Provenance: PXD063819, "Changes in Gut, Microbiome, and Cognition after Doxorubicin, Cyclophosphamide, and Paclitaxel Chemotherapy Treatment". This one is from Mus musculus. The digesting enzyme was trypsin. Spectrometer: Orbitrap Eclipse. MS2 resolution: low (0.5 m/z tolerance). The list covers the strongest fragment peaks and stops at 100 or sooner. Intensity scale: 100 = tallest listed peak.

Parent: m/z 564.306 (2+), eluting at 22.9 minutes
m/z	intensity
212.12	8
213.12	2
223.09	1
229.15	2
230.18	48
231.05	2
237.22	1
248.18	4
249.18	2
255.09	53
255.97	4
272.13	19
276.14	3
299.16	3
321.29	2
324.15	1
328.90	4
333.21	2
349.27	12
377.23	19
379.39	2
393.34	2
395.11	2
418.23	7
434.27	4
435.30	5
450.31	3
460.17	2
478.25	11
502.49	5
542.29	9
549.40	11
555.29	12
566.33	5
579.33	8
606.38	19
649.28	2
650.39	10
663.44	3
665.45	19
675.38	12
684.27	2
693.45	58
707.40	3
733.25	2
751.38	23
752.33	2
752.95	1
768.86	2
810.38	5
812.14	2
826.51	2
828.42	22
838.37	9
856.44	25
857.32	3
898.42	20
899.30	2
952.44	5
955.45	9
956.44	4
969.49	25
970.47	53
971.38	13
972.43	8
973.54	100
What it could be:
#1 [TMT6plex]-FTAGSYPR, 0.99
Elemental formula: C49[13C]4H79N12[15N]O14; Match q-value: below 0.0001; From protein: Syncollin (Sycn, Q8VCK7); Location: 103-110; Taxon: Mus musculus; Precursor neutral mass: 1126.597 Da; Order not fixed by the main ion series: P7-R8
Peak assignments:
272.13	y2
349.27	a1
377.23	b1
418.23	y3-NH3
435.30	y3
450.31	a2
478.25	b2
549.40	b3
555.29	p-H2O(2+)
579.33	y5
606.38	b4
650.39	y6
675.38	b5-H2O
693.45	b5
751.38	y7
752.33	y7 13C
828.42	a6
838.37	b6-H2O
856.44	b6
857.32	b6 13C